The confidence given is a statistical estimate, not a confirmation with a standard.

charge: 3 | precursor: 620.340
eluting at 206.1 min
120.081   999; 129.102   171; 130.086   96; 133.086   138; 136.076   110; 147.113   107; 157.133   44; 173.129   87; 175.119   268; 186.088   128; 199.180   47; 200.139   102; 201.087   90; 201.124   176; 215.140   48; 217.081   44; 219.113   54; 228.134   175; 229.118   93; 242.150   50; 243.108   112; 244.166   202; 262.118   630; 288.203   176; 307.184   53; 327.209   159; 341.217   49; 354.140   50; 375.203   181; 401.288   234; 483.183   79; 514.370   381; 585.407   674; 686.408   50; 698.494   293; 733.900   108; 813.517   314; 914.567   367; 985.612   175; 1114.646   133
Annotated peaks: 120.081 = imm(F), 585.407 = y5, 262.118 = b2, 514.370 = y4, 914.567 = y8, 813.517 = y7, 698.494 = y6, 175.119 = y1, 401.288 = y3, 375.203 = b3, 201.124 = internal DI-CO, 288.203 = y2, 985.612 = y9, 1114.646 = y10, 186.088 = internal QG, 243.108 = internal QGG, 733.900 = y14-H2O(2+), 229.118 = internal DI, 201.087 = internal EA, 242.150 = internal LQ, 217.081 = internal TD
Potential peptides:
#1 [Carbamyl]-AFLQGGQEATDIALLLR, probability 99%
Share of listed intensity explained: 76% | Bond coverage: 12 of 16 | Precursor neutral mass: 1857.998 Da | Order not shown by the fragments: A1-F2, Q4-Q7

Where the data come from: The biological material was derived from Homo sapiens. The sample: run type: fraction series; strain: HEK293; material: cells; dose: 250 µg peptide; fraction: 01. Digestion was done with trypsin. The fragmentation method was HCD.